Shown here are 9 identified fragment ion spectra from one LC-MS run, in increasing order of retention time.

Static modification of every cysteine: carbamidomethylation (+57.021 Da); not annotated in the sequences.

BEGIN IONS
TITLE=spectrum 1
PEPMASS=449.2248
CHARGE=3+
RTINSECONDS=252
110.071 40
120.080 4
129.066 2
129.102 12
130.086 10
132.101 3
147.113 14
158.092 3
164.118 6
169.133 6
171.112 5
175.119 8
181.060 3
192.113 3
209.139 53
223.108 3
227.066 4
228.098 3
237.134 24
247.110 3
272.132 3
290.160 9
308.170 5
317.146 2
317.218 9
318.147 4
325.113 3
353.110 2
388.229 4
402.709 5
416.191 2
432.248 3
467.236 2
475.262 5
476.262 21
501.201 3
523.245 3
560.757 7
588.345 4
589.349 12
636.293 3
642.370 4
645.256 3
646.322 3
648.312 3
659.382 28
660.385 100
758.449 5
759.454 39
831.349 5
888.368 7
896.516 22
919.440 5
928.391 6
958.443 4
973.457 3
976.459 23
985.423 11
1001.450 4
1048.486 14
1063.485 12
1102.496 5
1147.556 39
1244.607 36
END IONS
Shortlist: {"TPVDRDTEDGLK": 0.99}
Bonds covered: 7 of 11 | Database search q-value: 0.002
What each peak is:
129.102 → y1-H2O
130.086 → y1-NH3
147.113 → y1
171.112 → a2
317.218 → y3
432.248 → y4
467.236 → y8++
1048.486 → y9
1147.556 → y10
1244.607 → y11

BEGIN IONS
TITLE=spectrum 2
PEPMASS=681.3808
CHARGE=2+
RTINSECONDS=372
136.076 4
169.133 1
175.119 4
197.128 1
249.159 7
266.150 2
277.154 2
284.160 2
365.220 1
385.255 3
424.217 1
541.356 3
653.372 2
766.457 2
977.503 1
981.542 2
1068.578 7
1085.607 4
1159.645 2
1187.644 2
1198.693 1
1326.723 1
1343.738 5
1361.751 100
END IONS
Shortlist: {"YISSQIERPIR": 0.99}
Bonds covered: 5 of 10 | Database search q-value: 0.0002
What each peak is:
136.076 → imm. Y
175.119 → y1
249.159 → a2
277.154 → b2
385.255 → y3
541.356 → y4
653.372 → y5-NH3
766.457 → y6-NH3
977.503 → b8
981.542 → y8-NH3
1068.578 → y9-NH3
1085.607 → y9
1159.645 → a10
1187.644 → b10
1198.693 → y10
1361.751 → precursor

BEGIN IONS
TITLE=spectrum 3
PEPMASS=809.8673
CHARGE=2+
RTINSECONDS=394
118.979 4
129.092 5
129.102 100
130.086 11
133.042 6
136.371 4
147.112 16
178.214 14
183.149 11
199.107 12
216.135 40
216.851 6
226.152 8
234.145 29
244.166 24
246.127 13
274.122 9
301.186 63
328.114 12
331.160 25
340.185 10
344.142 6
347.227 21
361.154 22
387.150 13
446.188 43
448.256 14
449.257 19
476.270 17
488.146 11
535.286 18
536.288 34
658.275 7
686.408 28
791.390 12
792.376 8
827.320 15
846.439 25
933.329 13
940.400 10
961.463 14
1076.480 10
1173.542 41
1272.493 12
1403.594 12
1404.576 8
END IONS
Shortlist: {"SKDDPDDCPIELSK": 0.99}
Bonds covered: 11 of 13 | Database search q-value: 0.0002
What each peak is:
129.102 → y1-H2O
130.086 → y1-NH3
133.042 → imm. C(cam)
147.112 → y1
199.107 → b2-NH3
216.135 → b2
234.145 → y2
328.114 → int(DDP)
331.160 → b3
340.185 → int(PIE)
347.227 → y3
387.150 → b7++
446.188 → b4
476.270 → y4
488.146 → int(PDDC)
658.275 → b6
686.408 → y6
846.439 → y7
933.329 → b8
961.463 → y8
1076.480 → y9
1173.542 → y10
1272.493 → b11
1403.594 → y12

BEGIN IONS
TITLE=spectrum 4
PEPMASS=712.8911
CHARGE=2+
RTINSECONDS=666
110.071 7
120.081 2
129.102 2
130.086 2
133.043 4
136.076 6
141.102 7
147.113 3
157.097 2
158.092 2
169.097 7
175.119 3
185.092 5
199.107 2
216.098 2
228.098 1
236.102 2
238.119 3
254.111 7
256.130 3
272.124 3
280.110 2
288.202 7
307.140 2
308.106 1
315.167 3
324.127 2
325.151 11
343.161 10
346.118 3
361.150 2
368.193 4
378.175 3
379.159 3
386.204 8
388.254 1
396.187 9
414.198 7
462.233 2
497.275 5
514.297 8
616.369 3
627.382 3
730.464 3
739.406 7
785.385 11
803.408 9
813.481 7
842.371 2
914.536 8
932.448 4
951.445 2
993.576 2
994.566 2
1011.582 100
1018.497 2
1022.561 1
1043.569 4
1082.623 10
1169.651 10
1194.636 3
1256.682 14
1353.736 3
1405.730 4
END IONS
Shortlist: {"APSSAPTVSLPELR": 0.99}
Bonds covered: 11 of 13 | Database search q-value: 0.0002
What each peak is:
141.102 → a2
157.097 → int(PS-CO)
158.092 → y1-NH3
169.097 → b2
175.119 → y1
185.092 → int(PS)
199.107 → int(PT)
238.119 → b3-H2O
254.111 → int(PSS-H2O)
256.130 → b3
272.124 → int(PSS)
288.202 → y2
315.167 → a4
325.151 → b4-H2O
343.161 → b4
386.204 → a5
396.187 → b5-H2O
414.198 → b5
497.275 → y4-NH3
514.297 → y4
627.382 → y5
813.481 → y7
914.536 → y8
993.576 → y9-H2O
1011.582 → y9
1082.623 → y10
1169.651 → y11
1256.682 → y12
1353.736 → y13

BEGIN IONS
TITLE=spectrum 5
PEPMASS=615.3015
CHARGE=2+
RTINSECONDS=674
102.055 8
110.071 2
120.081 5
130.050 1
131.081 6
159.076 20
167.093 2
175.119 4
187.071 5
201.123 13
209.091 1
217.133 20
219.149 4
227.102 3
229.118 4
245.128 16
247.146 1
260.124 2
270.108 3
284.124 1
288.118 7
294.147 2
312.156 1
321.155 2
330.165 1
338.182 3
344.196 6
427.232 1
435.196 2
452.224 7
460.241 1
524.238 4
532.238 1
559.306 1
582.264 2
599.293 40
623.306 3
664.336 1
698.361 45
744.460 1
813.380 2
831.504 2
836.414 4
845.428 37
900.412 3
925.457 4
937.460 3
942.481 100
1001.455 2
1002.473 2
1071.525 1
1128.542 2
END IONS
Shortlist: {"TGEPFVFNYR": 0.99}
Bonds covered: 9 of 9 | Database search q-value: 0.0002
What each peak is:
102.055 → imm. E
120.081 → imm. F
131.081 → a2
159.076 → b2
175.119 → y1
187.071 → int(GE)
209.091 → int(EP-H2O)
217.133 → int(PF-CO)
227.102 → int(EP)
245.128 → int(PF)
260.124 → a3
270.108 → b3-H2O
284.124 → int(GEP)
288.118 → b3
321.155 → y2-NH3
338.182 → y2
344.196 → int(PFV)
435.196 → y3-NH3
452.224 → y3
532.238 → b5
582.264 → y4-NH3
599.293 → y4
698.361 → y5
845.428 → y6
925.457 → y7-NH3
942.481 → y7
1071.525 → y8
1128.542 → y9

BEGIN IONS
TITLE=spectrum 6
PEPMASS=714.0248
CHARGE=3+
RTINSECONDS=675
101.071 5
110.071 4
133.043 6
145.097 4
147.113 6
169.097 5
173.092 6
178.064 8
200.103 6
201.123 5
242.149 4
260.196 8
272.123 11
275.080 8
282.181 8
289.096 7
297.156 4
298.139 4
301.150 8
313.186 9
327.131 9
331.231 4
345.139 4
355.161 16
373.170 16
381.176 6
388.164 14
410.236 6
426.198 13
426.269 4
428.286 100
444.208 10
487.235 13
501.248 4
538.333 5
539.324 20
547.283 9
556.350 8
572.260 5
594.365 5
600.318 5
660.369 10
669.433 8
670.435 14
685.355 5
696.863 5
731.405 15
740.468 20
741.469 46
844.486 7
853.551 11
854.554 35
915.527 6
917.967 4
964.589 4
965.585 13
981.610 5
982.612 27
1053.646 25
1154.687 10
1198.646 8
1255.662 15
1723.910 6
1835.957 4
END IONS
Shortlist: {"CQQALFHGPGEALALTEAAR": 0.90}
Bonds covered: 10 of 19 | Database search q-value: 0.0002
What each peak is:
101.071 → imm. Q
110.071 → imm. H
133.043 → a1
289.096 → b2
547.283 → y5
660.369 → y6
696.863 → y14++
731.405 → y7
844.486 → y8
915.527 → y9
917.967 → y18-NH3++
1198.646 → y12
1255.662 → y13
1723.910 → y17

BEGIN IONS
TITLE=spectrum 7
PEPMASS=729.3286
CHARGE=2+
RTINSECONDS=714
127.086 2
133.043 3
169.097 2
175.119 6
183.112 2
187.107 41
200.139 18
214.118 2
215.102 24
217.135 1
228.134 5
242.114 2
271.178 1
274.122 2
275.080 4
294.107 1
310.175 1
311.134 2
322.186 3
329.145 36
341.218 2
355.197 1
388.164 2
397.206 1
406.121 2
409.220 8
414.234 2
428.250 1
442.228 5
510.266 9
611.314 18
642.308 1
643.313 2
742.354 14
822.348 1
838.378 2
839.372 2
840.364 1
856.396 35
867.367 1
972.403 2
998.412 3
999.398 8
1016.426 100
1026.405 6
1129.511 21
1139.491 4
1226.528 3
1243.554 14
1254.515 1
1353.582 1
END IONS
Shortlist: {"DVNICNMTTSFR": 0.99}
Bonds covered: 10 of 11 | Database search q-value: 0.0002
What each peak is:
133.043 → imm. C(cam)
175.119 → y1
187.107 → a2
200.139 → int(NI-CO)
214.118 → int(VN)
215.102 → b2
228.134 → int(NI)
274.122 → int(IC)
275.080 → int(CN)
311.134 → b3-H2O
322.186 → y2
329.145 → b3
388.164 → int(NIC)
406.121 → int(CNM)
409.220 → y3
414.234 → a4
442.228 → b4
510.266 → y4
611.314 → y5
742.354 → y6
838.378 → y7-H2O
839.372 → y7-NH3
856.396 → y7
998.412 → y8-H2O
999.398 → y8-NH3
1016.426 → y8
1129.511 → y9
1226.528 → y10-NH3
1243.554 → y10

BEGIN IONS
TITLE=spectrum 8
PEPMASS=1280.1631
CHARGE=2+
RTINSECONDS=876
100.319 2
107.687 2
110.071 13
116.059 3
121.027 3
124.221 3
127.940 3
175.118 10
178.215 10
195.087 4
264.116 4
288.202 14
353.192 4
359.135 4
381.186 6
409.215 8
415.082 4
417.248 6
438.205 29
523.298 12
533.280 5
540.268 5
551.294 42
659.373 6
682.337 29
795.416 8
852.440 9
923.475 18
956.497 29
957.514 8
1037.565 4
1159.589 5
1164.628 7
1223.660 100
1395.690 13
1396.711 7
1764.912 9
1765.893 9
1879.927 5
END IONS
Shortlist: {"AATHGLMLGALQGDGPLPAELEELR": 0.99}
Bonds covered: 14 of 24 | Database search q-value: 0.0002
What each peak is:
110.071 → imm. H
175.118 → y1
195.087 → int(HG)
288.202 → y2
353.192 → a4
381.186 → b4
409.215 → int(THGL)
417.248 → y3
438.205 → b5
523.298 → a6
533.280 → b6-H2O
540.268 → int(PAELE)
551.294 → b6
659.373 → y5
682.337 → b7
795.416 → b8
852.440 → b9
923.475 → b10
956.497 → y8
1164.628 → b12
1223.660 → y11
1395.690 → y13
1764.912 → y17

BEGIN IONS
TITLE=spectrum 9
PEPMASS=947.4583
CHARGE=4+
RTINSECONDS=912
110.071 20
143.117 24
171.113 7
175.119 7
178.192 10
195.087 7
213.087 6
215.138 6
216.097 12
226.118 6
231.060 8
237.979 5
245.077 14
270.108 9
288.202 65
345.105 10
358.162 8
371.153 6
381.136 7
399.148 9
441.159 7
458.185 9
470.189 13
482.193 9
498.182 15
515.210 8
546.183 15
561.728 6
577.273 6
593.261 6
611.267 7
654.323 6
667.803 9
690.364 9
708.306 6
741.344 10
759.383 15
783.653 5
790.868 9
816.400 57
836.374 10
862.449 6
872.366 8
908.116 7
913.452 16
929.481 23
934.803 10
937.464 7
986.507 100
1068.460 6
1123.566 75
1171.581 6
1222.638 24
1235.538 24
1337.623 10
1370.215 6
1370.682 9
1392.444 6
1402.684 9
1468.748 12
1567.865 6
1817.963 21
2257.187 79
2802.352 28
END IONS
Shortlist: {"GIDDNLDEIPDGEM[Oxidation]PQVDHLVFVVHGIGPVCDLR": 0.90}
Bonds covered: 16 of 33 | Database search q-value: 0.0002
What each peak is:
110.071 → imm. H
143.117 → a2
171.113 → b2
175.119 → y1
195.087 → int(HG)
213.087 → int(PD)
226.118 → int(PQ)
231.060 → int(DD)
245.077 → int(DE)
270.108 → int(PDG)
288.202 → y2
345.105 → int(DDN)
358.162 → int(LDE)
399.148 → int(PDGE)
458.185 → int(IDDN)
498.182 → b5-NH3
515.210 → b5
546.183 → int(PDGEM[Oxidation])
577.273 → int(PQVDH)
611.267 → b6-NH3
759.383 → y6
816.400 → y7
872.366 → b8
929.481 → y8
934.803 → y25+++
986.507 → y9
1123.566 → y10
1222.638 → y11
1468.748 → y13
1567.865 → y14
1817.963 → y16
2257.187 → y20
2802.352 → y25

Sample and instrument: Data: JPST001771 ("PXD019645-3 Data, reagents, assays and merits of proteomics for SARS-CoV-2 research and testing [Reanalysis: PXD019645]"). Conditions of this sample: material: cells. Enzymatic digestion was performed using trypsin. For these measurements the instrument was Orbitrap Fusion Lumos.